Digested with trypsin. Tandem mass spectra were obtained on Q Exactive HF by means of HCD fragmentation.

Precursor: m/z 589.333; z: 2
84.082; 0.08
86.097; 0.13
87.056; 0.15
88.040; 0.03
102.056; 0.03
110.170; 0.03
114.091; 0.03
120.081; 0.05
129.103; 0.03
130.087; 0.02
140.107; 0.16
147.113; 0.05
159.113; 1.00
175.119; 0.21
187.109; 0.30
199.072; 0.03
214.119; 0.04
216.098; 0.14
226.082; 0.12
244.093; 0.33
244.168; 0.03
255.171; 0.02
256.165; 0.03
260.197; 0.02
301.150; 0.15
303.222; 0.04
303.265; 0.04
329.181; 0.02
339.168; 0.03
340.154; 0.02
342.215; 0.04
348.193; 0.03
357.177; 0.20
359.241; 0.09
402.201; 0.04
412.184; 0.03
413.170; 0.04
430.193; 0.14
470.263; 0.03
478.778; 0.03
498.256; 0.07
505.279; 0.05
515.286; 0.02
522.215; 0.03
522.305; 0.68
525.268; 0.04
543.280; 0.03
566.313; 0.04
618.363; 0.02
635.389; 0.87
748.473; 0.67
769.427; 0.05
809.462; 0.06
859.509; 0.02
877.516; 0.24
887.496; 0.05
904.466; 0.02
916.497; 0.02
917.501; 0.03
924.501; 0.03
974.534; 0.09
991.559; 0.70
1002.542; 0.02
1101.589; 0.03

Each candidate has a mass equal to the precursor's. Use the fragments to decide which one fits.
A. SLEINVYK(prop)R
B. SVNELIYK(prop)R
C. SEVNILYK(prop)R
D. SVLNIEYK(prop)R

(B)
Matched b and y ions: 3 for A, 11 for B, 7 for C and 5 for D.

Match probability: 0.90
Peaks accounted for: 175.119: y1 | 359.241: y2 | 522.305: y3 | 635.389: y4 | 748.473: y5 | 877.516: y6 | 991.559: y7 | 187.109: b2 | 301.150: b3 | 430.193: b4 | 543.280: b5 | 342.215: y2-NH3 | 505.279: y3-NH3 | 618.363: y4-NH3 | 859.509: y6-H2O | 974.534: y7-NH3 | 412.184: b4-H2O | 413.170: b4-NH3 | 525.268: b5-H2O | 159.113: a2 | 402.201: a4 | 515.286: a5 | 214.119: int(VN) | 216.098: int(NE-CO) | 226.082: int(NE-H2O) | 244.093: int(NE) | 339.168: int(NEL-H2O) | 348.193: int(YK(prop)) | 357.177: int(NEL) | 470.263: int(NELI) | 86.097: imm L/I | 87.056: imm N | 102.056: imm E